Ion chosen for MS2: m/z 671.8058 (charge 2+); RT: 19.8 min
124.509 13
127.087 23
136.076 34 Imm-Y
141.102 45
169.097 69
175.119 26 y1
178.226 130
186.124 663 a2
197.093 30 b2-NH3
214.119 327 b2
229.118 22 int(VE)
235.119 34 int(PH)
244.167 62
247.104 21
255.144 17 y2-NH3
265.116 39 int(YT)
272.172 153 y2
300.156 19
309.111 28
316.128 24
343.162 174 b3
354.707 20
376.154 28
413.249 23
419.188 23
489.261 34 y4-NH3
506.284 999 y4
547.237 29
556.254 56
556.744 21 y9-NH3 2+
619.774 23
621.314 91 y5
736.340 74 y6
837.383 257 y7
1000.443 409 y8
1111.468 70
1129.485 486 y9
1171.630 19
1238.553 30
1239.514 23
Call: NVEYTDDPHPR (confidence 99%)
Mods: none
Monoisotopic mass: 1341.5949 Da
Matched intensity: 83%
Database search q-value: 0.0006

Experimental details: The sample was obtained from Pyropia haitanensis. Sample conditions: material: thalli; treatment: desiccation to 5% relative water content. enzyme=trypsin. These are HCD spectra acquired on Orbitrap Fusion Lumos.